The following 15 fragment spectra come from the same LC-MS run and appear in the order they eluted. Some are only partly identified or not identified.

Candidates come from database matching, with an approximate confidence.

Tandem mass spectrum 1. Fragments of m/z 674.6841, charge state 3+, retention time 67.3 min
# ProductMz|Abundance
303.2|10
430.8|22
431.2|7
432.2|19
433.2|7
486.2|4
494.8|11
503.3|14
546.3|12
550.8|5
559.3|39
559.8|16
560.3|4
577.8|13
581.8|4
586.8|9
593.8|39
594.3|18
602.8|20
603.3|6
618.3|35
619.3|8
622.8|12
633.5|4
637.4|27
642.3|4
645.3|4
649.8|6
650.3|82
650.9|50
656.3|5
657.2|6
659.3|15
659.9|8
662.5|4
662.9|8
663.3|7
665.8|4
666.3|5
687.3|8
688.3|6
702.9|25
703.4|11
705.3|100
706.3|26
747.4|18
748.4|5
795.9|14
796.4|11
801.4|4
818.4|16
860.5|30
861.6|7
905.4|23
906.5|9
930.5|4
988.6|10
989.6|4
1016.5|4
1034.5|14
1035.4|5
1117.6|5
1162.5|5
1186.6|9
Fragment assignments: 303.2 y_2 | 430.8 b_5^2+ | 432.2 y_3 | 486.2 y_4-17 | 494.8 b_6^2+ | 503.3 y_4 | 546.3 b_2 | 559.3 b_7^2+ | 581.8 y_10^2+ | 593.8 b_8-18^2+ | 602.8 b_8^2+ | 618.3 y_5 | 619.3 y_5 iso1 | 633.5 b_3 | 650.3 b_9-18^2+ | 659.3 b_9^2+ | 687.3 y_6-18 | 702.9 b_10^2+ | 705.3 y_6 | 706.3 y_6 iso1 | 747.4 b_4 | 748.4 b_4 iso1 | 796.4 b_12^2+ | 801.4 y_7-17 | 818.4 y_7 | 860.5 b_5 or b_13^2+ | 905.4 y_8 | 906.5 y_8 iso1 | 988.6 b_6 | 989.6 b_6 iso1 | 1016.5 y_9-18 | 1034.5 y_9 | 1035.4 y_9 iso1 | 1117.6 b_7 | 1162.5 y_10
Proposed peptides:
* [TMTpro]-QISNLQQ[Deamidated]SISDAEQR 0.95
Modifications: a TMTpro tag on the N-terminus and deamidation on Q7
Bond coverage: 12 of 14
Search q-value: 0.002
Source protein: Keratin, type II cytoskeletal 1 (KRT1, P04264)
Residues: 418-432

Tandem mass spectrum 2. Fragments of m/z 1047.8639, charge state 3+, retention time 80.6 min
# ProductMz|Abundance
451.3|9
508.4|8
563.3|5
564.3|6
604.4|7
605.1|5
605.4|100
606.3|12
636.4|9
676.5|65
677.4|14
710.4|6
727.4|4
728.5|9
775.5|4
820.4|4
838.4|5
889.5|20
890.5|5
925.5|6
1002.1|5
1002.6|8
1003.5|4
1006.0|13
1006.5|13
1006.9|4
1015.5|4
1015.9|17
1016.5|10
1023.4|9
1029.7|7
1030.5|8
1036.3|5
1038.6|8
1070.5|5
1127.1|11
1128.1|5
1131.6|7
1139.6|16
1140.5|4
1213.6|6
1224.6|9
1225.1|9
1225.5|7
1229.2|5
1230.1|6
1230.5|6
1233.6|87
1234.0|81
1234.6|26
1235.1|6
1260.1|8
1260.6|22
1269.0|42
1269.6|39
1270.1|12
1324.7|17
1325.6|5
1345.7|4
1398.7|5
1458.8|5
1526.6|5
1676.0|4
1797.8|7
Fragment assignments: 451.3 y_1 | 508.4 y_2 | 563.3 b_2 | 605.4 y_3 | 606.3 y_3 iso1 | 676.5 y_4 | 677.4 y_4 iso1 | 710.4 b_3 | 775.5 y_5 | 889.5 y_6 | 925.5 b_5 | 1002.1 y_17^2+ | 1002.6 y_7 | 1003.5 y_7 iso1 | 1006.0 b_16^2+ | 1038.6 b_6 | 1070.5 b_17^2+ | 1127.1 b_18^2+ | 1131.6 y_8 | 1139.6 b_7 | 1140.5 b_7 iso1 | 1224.6 b_20-18^2+ | 1233.6 b_20^2+ | 1260.1 b_21-18^2+ | 1269.0 b_21^2+ | 1324.7 b_9 | 1325.6 b_9 iso1 | 1345.7 y_23-18^2+ | 1526.6 b_11 | 1797.8 b_14
Proposed peptides:
* [TMTpro]-EEM[Oxidation]SQLTGQN[Deamidated]SGDVNVEINVAPGK[TMTpro] 0.55
* [TMTpro]-EEM[Oxidation]SQLTGQNSGDVN[Deamidated]VEINVAPGK[TMTpro] 0.25
* [TMTpro]-EEM[Oxidation]SQLTGQ[Deamidated]NSGDVNVEINVAPGK[TMTpro] 0.20
Too few site-determining ions to place the modification firmly.
Source protein: Keratin, type I cytoskeletal 9 (KRT9, P35527)
Residues: 294-317

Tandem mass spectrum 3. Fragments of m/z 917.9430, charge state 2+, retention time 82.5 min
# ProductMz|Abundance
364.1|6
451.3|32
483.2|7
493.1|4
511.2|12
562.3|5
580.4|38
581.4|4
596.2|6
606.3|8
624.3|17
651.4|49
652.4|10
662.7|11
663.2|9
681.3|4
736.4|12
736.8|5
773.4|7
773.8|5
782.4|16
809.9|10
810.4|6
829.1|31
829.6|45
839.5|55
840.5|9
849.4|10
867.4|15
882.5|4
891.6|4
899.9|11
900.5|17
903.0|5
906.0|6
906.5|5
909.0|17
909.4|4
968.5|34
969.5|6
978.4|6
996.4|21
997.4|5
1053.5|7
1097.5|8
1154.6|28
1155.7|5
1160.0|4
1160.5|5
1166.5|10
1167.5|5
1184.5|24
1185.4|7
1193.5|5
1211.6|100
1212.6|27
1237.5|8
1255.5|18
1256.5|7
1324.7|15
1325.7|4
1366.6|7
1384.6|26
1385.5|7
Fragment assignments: 364.1 b_3 | 451.3 y_1 | 483.2 a_4 | 493.1 b_4-18 | 511.2 b_4 | 562.3 y_2-18 | 580.4 y_2 | 581.4 y_2 iso1 | 596.2 a_5 | 606.3 b_5-18 | 624.3 b_5 | 651.4 y_3 | 652.4 y_3 iso1 | 662.7 y_10^2+ | 663.2 b_6-18 | 681.3 b_6 | 736.4 y_11^2+ | 782.4 y_4 | 809.9 y_12^2+ | 839.5 y_5 | 840.5 y_5 iso1 | 849.4 b_8-18 | 867.4 b_8 | 909.0 p-18^2+ | 968.5 y_6 | 969.5 y_6 iso1 | 978.4 b_9-18 | 996.4 b_9 | 997.4 b_9 iso1 | 1053.5 b_10 | 1097.5 y_7 | 1154.6 y_8 | 1155.7 y_8 iso1 | 1166.5 b_11-18 | 1167.5 b_11-18 iso1 | 1184.5 b_11 | 1185.4 b_11 iso1 | 1193.5 y_9-18 | 1211.6 y_9 | 1212.6 y_9 iso1 | 1237.5 b_12-18 | 1255.5 b_12 | 1256.5 b_12 iso1 | 1324.7 y_10 | 1325.7 y_10 iso1 | 1366.6 b_13-18 | 1384.6 b_13 | 1385.5 b_13 iso1
Proposed peptides:
* TDFFIGGEEGMAEK[TMTpro] 0.99
Modifications: a TMTpro tag on K14
Bond coverage: 12 of 13
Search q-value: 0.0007
Source protein: Nuclear migration protein nudC (NUDC, Q9Y266)
Residues: 40-53

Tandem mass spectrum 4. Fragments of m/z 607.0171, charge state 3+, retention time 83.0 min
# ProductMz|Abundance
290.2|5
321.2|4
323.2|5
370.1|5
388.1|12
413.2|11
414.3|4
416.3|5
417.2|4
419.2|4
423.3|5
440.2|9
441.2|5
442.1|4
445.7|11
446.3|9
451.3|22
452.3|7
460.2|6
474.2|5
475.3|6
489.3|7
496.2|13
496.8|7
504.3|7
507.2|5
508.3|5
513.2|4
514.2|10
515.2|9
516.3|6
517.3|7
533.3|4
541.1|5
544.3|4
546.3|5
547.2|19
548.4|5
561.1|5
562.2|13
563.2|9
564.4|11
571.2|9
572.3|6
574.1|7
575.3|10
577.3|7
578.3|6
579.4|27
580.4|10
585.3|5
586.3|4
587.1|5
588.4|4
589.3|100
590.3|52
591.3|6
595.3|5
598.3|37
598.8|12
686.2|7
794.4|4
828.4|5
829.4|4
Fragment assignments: 445.7 y_5^2+ | 451.3 y_1 | 452.3 y_1 iso1 | 496.2 y_6^2+ | 514.2 b_9^2+ | 564.4 b_10^2+ | 579.4 y_2 | 580.4 y_2 iso1 | 828.4 b_7
Proposed peptides:
* TILEEEITPTIQK[TMTpro] 0.60

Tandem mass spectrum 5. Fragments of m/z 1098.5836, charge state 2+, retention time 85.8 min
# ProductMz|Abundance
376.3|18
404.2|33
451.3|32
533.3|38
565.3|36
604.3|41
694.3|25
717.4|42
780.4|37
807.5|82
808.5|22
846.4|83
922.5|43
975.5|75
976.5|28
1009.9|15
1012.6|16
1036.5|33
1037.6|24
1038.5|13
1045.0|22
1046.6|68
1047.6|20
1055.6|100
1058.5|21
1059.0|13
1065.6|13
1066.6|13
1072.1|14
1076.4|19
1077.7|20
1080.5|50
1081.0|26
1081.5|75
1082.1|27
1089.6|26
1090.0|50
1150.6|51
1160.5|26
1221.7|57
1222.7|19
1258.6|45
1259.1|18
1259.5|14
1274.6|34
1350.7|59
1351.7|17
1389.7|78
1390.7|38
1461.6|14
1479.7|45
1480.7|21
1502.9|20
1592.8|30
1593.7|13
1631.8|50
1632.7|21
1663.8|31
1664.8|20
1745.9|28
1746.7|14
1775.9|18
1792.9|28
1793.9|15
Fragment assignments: 376.3 a_1 | 404.2 b_1 | 451.3 y_1 | 533.3 b_2 | 565.3 y_2 | 604.3 b_3 | 694.3 y_3 | 717.4 b_4 | 807.5 y_4 | 808.5 y_4 iso1 | 846.4 b_5 | 922.5 y_5 | 975.5 b_6 | 976.5 b_6 iso1 | 1036.5 y_6 | 1037.6 y_6 iso1 | 1046.6 b_7 | 1047.6 b_7 iso1 | 1090.0 p-18^2+ | 1150.6 y_7 | 1160.5 b_8 | 1221.7 y_8 | 1222.7 y_8 iso1 | 1274.6 b_9 | 1350.7 y_9 | 1351.7 y_9 iso1 | 1389.7 b_10 | 1390.7 b_10 iso1 | 1461.6 y_10-18 | 1479.7 y_10 | 1480.7 y_10 iso1 | 1592.8 y_11 | 1593.7 y_11 iso1 | 1631.8 b_12 | 1632.7 b_12 iso1 | 1663.8 y_12 | 1664.8 y_12 iso1 | 1745.9 b_13 | 1746.7 b_13 iso1 | 1775.9 y_13-17 | 1792.9 y_13 | 1793.9 y_13 iso1
Proposed peptides:
* [TMTpro]-VQ[Deamidated]ALEEANNDLENK[TMTpro] 0.99
Modifications: a TMTpro tag on the N-terminus, deamidation on Q2 and a TMTpro tag on K14
Bond coverage: 13 of 13
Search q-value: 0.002
Source protein: Keratin, type I cytoskeletal 9 (KRT9, P35527)
Residues: 171-184

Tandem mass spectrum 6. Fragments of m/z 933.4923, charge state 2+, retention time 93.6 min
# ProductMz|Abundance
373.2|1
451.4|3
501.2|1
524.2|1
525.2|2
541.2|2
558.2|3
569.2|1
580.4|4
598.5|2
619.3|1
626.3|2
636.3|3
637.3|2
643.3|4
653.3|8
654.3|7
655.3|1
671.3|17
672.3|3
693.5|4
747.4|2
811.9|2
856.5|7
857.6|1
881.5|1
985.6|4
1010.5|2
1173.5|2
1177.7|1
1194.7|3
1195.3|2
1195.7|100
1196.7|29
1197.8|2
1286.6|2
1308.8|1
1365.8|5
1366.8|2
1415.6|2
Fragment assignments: 373.2 b_3 | 451.4 y_1 | 501.2 b_4 | 541.2 b_5-17 | 558.2 b_5 | 580.4 y_2 | 643.3 a_6 | 653.3 b_6-18 | 671.3 b_6 | 672.3 b_6 iso1 | 693.5 y_3 | 856.5 y_4 | 857.6 y_4 iso1 | 881.5 b_8 | 985.6 y_5 | 1010.5 b_9 | 1173.5 b_10 | 1177.7 y_7-18 | 1195.7 y_7 | 1196.7 y_7 iso1 | 1286.6 b_11 | 1365.8 y_9 | 1366.8 y_9 iso1 | 1415.6 b_12
Proposed peptides:
* NEEQGIPLEYLEK[TMTpro] 0.99
Modifications: a TMTpro tag on K13
Bond coverage: 9 of 12
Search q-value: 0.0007
Source protein: Deoxycytidine kinase (DCK, P27707)
Residues: 195-207

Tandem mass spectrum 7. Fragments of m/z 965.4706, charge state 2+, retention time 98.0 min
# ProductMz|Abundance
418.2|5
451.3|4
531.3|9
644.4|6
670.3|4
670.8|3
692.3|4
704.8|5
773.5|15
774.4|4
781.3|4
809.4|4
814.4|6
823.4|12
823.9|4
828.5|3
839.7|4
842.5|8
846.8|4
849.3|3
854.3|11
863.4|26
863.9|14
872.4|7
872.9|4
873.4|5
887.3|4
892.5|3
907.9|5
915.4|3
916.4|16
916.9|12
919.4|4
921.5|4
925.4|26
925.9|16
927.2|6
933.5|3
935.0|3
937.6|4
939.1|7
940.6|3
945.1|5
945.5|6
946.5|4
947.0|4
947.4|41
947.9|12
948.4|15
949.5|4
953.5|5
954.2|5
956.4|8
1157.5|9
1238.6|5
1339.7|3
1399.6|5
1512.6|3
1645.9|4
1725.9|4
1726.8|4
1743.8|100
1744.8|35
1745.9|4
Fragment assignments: 418.2 b_1 | 531.3 b_2 | 644.4 b_3 | 692.3 y_7 | 773.5 b_4 | 774.4 b_4 iso1 | 842.5 b_5-98 | 916.4 p-98^2+ | 940.6 b_5 | 956.4 p-18^2+ | 1157.5 y_11 | 1238.6 b_8 | 1339.7 b_9 | 1399.6 y_13 | 1512.6 y_14 | 1645.9 b_13-98 | 1725.9 b_13-18 | 1743.8 b_13 | 1744.8 b_13 iso1
Proposed peptides:
* [TMTpro]-LIIES[Phospho]PSNTSSTEPA 0.90
* [TMTpro]-LIIESPS[Phospho]NTSSTEPA 0.05
Too few site-determining ions to place the modification firmly.
Modifications: a TMTpro tag on the N-terminus and phosphorylation on S5
Bond coverage: 8 of 14
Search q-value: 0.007
Source protein: Coilin (COIL, P38432)
Residues: 562-576

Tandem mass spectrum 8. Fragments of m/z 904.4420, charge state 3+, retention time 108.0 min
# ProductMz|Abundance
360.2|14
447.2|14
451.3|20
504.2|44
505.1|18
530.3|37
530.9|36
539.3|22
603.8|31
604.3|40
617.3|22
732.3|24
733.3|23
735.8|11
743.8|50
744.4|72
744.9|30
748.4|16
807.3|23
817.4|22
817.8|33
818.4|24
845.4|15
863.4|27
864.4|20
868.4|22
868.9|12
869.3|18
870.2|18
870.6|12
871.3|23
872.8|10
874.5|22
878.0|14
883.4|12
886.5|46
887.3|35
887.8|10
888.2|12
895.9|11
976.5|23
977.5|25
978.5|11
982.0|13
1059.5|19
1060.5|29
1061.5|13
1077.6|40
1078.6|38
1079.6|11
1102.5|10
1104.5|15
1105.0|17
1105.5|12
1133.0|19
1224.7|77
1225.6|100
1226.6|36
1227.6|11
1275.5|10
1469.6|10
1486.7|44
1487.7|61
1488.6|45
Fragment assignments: 360.2 y_4 | 447.2 y_5 | 504.2 y_6 | 505.1 y_6 iso1 | 617.3 y_7 | 732.3 y_8 | 743.8 y_15^2+ | 748.4 b_5 | 817.8 y_16^2+ | 845.4 y_9 | 863.4 b_6 | 868.9 b_14^2+ | 976.5 b_7 | 982.0 y_19^2+ | 1059.5 b_8-18 | 1077.6 b_8 | 1102.5 y_11 | 1104.5 b_18^2+ | 1224.7 b_9 | 1469.6 y_15-17 | 1486.7 y_15
Proposed peptides:
* [TMTpro]-LDGGTDITFPDGDQELDLGSAGGR isolated at M+1 0.98
Modifications: a TMTpro tag on the N-terminus
Bond coverage: 13 of 23
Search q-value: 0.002
Source protein: Probable RNA-binding protein 23 (RBM23, Q86U06)
Residues: 343-366

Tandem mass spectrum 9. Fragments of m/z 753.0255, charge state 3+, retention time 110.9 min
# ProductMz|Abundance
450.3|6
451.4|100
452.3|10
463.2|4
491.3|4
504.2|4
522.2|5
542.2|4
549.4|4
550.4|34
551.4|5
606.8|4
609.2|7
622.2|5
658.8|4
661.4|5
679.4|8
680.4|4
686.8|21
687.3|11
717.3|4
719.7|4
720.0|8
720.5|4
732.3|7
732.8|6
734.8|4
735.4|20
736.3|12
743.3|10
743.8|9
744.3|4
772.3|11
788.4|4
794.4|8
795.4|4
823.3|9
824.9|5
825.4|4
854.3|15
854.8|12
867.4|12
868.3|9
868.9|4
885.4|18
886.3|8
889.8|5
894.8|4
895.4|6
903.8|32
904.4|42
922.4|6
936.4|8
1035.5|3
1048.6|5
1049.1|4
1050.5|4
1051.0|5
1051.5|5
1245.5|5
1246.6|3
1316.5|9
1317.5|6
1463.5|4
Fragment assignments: 451.4 y_1 | 452.3 y_1 iso1 | 504.2 b_5-18 | 522.2 b_5 | 550.4 y_2 | 551.4 y_2 iso1 | 606.8 y_8^2+ | 609.2 b_6 | 658.8 b_12^2+ | 661.4 y_3-18 | 679.4 y_3 | 680.4 y_3 iso1 | 686.8 y_9^2+ | 732.3 b_13^2+ | 743.3 y_10^2+ | 772.3 b_7 | 794.4 y_4 | 795.4 y_4 iso1 | 824.9 y_11^2+ | 854.3 b_15^2+ | 867.4 b_8-18 | 885.4 b_8 | 886.3 b_8 iso1 | 903.8 b_16^2+ or y_13^2+ | 1245.5 b_11 | 1246.6 b_11 iso1 | 1316.5 b_12 | 1317.5 b_12 iso1 | 1463.5 b_13
Proposed peptides:
* TYDAASYIC[Carbamidomethyl]EAAFDEVK[TMTpro] 0.99
Modifications: carbamidomethylation on C9 and a TMTpro tag on K17
Bond coverage: 11 of 16
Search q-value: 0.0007
Source protein: Lamina-associated polypeptide 2, isoform alpha (TMPO, P42166)
Residues: 621-637

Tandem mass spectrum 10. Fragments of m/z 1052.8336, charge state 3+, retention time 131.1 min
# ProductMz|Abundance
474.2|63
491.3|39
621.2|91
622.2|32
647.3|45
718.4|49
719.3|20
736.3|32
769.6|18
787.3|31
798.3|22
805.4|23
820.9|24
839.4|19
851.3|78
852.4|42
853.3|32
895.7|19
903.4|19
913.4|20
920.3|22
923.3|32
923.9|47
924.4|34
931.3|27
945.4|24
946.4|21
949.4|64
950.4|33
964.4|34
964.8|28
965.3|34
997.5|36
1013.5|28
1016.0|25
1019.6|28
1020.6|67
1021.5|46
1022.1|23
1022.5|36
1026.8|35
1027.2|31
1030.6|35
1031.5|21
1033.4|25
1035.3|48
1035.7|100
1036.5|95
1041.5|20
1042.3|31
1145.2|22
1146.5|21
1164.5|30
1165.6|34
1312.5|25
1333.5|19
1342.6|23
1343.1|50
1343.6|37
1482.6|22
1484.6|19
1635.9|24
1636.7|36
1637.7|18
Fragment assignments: 474.2 y_4 | 491.3 b_2 | 621.2 y_5 | 622.2 y_5 iso1 | 647.3 b_4 | 718.4 b_5 | 736.3 y_6 | 805.4 b_6 | 851.3 y_7 | 852.4 y_7 iso1 | 923.9 b_16^2+ | 949.4 b_8 | 950.4 b_8 iso1 | 964.4 y_8 | 1033.4 y_9-18 | 1146.5 y_10-18 | 1164.5 y_10 | 1333.5 y_25^2+ or b_23-18^2+ | 1342.6 b_23^2+ | 1482.6 b_26-18^2+
Proposed peptides:
* [TMTpro]-AN[Deamidated]GVASSGVPQEAENEFLSLDDFPDSR 0.85
Modifications: a TMTpro tag on the N-terminus and deamidation on N2
Bond coverage: 12 of 26
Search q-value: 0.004
Source protein: Condensin-2 complex subunit H2 (NCAPH2, Q6IBW4)
Residues: 102-128

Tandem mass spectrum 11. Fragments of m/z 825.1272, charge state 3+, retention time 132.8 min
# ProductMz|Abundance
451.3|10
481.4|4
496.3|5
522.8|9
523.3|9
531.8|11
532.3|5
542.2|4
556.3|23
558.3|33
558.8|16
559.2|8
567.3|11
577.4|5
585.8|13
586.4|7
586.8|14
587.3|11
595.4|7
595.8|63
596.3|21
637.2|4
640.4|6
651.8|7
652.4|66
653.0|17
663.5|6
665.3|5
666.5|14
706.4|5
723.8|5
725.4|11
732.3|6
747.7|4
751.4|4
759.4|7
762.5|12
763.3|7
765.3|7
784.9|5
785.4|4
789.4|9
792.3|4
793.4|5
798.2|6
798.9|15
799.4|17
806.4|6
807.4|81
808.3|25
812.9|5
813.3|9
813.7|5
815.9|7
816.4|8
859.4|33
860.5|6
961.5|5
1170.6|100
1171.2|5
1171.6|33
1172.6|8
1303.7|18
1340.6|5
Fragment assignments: 531.8 b_8^2+ | 532.3 b_3-18 | 558.3 y_6-18 | 585.8 y_11^2+ | 595.8 b_10^2+ | 652.4 b_11^2+ | 663.5 b_4 | 706.4 y_14^2+ | 751.4 b_13^2+ | 762.5 b_5 | 859.4 y_8 | 860.5 y_8 iso1 | 961.5 b_7 | 1170.6 y_11 | 1303.7 b_11
Proposed peptides:
* [TMTpro]-ASSIVAQTAGIPTLPWSGSGLR 0.90
Modifications: a TMTpro tag on the N-terminus
Bond coverage: 8 of 21
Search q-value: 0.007
Source protein: Acetyl-CoA carboxylase 1 (ACACA, Q13085)
Residues: 245-266

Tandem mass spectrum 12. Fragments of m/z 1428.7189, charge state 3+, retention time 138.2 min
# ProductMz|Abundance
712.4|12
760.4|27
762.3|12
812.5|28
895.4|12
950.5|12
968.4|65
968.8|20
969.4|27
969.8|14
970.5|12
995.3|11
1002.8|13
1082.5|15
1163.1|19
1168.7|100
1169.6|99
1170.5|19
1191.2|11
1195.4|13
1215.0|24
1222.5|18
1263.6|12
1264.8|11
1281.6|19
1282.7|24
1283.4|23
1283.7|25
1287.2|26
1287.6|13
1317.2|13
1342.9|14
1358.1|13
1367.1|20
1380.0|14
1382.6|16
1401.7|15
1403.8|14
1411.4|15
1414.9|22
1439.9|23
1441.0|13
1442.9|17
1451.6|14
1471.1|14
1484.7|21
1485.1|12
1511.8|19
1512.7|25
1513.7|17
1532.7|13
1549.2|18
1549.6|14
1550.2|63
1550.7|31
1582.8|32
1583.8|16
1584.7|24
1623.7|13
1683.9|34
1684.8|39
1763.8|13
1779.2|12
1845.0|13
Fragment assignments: 760.4 b_5 | 812.5 y_13^2+ | 950.5 y_6-18 | 968.4 y_6 | 1168.7 y_8 | 1281.6 y_9 | 1283.7 b_10 | 1439.9 y_11 | 1441.0 y_11 iso1 | 1451.6 b_27^2+ | 1511.8 b_12 | 1582.8 b_13 | 1583.8 b_13 iso1 | 1683.9 b_14 | 1684.8 b_14 iso1
Proposed peptides:
* [TMTpro]-ASAPEPPAEEEVATGTTSASDDLEALGTLSLGTTEEK[TMTpro] isolated at M+1 0.90
Modifications: a TMTpro tag on the N-terminus and a TMTpro tag on K37
Bond coverage: 11 of 36
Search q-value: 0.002
Source protein: NCK-interacting protein with SH3 domain (NCKIPSD, Q9NZQ3)
Residues: 265-301

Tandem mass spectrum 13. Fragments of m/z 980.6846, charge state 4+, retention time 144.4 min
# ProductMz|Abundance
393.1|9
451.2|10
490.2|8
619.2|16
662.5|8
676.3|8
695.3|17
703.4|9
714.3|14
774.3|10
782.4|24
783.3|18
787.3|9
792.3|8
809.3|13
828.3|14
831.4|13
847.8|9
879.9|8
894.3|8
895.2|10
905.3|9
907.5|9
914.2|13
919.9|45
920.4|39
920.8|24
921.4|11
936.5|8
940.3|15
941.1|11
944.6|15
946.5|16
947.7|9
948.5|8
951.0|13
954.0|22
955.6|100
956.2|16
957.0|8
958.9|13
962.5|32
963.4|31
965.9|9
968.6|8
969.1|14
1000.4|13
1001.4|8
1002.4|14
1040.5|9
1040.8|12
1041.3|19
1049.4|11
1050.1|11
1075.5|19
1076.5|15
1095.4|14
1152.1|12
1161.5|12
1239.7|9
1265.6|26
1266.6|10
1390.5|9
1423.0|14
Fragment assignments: 490.2 y_4 | 619.2 y_5 | 703.4 b_4 | 774.3 b_5 | 782.4 y_6 | 809.3 y_13^2+ | 831.4 b_6 | 894.3 y_15^2+ | 919.9 b_14^2+ | 946.5 b_7 | 958.9 y_16^2+ | 1000.4 y_8 | 1040.8 y_17^2+ | 1075.5 b_8 | 1076.5 b_8 iso1 | 1390.5 y_11
Proposed peptides:
* [TMTpro]-LGLDAGDEYEDENLYEGLNLDDC[Carbamidomethyl]SMYEDISR isolated at M+2 0.90
Modifications: a TMTpro tag on the N-terminus and carbamidomethylation on C23
Bond coverage: 14 of 30
Source protein: B-cell antigen receptor complex-associated protein alpha chain (CD79A, P11912)
Residues: 174-204

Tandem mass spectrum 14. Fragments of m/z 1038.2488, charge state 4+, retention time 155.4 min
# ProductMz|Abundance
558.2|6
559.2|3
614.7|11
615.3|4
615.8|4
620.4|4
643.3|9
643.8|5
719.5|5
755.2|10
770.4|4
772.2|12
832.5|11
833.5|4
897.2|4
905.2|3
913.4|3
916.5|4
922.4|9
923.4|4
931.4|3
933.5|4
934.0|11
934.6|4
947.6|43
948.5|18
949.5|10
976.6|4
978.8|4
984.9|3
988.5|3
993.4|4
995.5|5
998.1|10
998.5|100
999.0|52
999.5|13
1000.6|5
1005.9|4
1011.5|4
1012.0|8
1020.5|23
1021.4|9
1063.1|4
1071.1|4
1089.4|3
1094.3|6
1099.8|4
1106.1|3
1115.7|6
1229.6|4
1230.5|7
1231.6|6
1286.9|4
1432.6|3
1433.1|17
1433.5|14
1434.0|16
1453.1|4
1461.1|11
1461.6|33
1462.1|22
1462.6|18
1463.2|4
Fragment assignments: 620.4 b_3 | 719.5 b_4 | 832.5 b_5 | 833.5 b_5 iso1 | 922.4 y_8 | 923.4 y_8 iso1 | 947.6 b_6 | 948.5 b_6 iso1 | 993.4 y_9 | 1115.7 b_8 | 1433.1 y_26^2+ | 1433.5 y_13-18 | 1461.6 y_27^2+
Proposed peptides:
* [TMTpro]-VTDVLDPALGPSDEELLASLDENDELTANNDTSSER isolated at M+1 0.85
Modifications: a TMTpro tag on the N-terminus
Bond coverage: 9 of 35
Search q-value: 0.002
Source protein: RecQ-mediated genome instability protein 1 (RMI1, Q9H9A7)
Residues: 232-267

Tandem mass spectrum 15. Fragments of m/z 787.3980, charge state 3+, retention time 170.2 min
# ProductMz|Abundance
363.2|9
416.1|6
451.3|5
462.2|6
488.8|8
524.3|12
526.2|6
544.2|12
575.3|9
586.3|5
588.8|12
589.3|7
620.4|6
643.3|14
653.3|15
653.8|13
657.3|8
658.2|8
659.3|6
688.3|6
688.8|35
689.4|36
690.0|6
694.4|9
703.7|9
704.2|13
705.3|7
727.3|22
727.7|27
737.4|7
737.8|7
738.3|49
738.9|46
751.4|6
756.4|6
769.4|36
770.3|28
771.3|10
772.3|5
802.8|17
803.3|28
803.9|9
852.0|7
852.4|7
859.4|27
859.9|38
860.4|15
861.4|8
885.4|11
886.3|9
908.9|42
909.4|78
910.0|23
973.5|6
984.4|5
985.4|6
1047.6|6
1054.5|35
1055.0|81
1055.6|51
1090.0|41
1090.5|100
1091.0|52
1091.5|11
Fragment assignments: 416.1 y_3 | 526.2 y_4-18 | 544.2 y_4 | 620.4 b_3 | 643.3 y_5 | 653.3 b_9^2+ | 688.8 b_10^2+ | 738.3 b_11^2+ or y_6-18 | 756.4 y_6 | 803.3 b_12^2+ | 859.9 b_13^2+ | 885.4 y_7 | 909.4 b_14^2+ | 984.4 y_8 | 1047.6 b_7 | 1055.0 b_16^2+ | 1055.6 y_9 | 1090.5 b_17^2+
Proposed peptides:
* [TMTpro]-TVDLQDAEEAVELVQYAY 0.90
Modifications: a TMTpro tag on the N-terminus
Bond coverage: 11 of 17
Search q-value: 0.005
Source protein: DNA replication licensing factor MCM3 (MCM3, P25205)
Residues: 636-653

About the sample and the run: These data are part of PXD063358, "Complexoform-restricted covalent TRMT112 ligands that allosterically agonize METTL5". Material from Homo sapiens was analysed. Sample conditions: strain: Ramos; material: cells; extract: streptavidin enrichment of probe-labelled proteins (protein-directed ABPP); method: TMT multiplex, MS3, Orbitrap; multiplexed conditions: DMSO or competitors FWG-1A, FWG-1B, FWG-2A, FWG-2B (50 µM, 3 h) followed by alkyne probes FWG-3A, FWG-3B, FWG-4A, FWG-4B (10 µM, 1 h); fraction: 04. Cleaved with trypsin. Peptide fragmentation: CID. Fragments were measured at unit resolution, so match them within 0.5 m/z.